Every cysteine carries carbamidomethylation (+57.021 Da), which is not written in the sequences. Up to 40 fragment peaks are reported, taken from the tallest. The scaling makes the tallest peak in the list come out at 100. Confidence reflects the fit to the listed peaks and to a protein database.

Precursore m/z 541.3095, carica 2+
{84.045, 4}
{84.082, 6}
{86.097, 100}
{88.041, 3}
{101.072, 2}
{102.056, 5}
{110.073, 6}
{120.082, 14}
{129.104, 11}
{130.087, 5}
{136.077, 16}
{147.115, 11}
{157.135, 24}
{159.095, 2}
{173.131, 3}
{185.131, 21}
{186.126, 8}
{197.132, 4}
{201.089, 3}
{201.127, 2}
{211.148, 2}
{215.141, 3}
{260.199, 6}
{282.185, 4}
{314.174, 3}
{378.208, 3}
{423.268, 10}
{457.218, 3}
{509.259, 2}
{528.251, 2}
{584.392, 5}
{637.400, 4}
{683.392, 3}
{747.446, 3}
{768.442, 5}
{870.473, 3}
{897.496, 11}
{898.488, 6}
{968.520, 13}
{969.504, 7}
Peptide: IAEMTIYIK (0.99)
Modifications: none
Mass error: +14.3 ppm
Bonds covered: 7 of 8
Species: Homo sapiens
Specificity: one end was not made by the enzyme
Residues whose order the peaks leave open: T5-I6
Annotation:
mz,ion
84.045,E-H2O immonium
84.082,K-NH3 immonium
86.097,L/I immonium
102.056,E immonium
129.104,y1-H2O
130.087,y1-NH3
136.077,Y immonium
147.115,y1
157.135,a2
185.131,b2
197.132,TI-H2O internal
201.089,AE internal
215.141,TI internal
260.199,y2
314.174,b3
378.208,TIY internal
423.268,y3
528.251,b5-H2O
637.400,y5
768.442,y6
897.496,y7
968.520,y8

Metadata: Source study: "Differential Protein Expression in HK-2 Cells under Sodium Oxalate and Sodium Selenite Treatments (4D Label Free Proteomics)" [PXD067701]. Sample: Homo sapiens. Sample conditions: strain: HK-2; material: cells. Digested with trypsin. Run on Q Exactive, fragmented with HCD.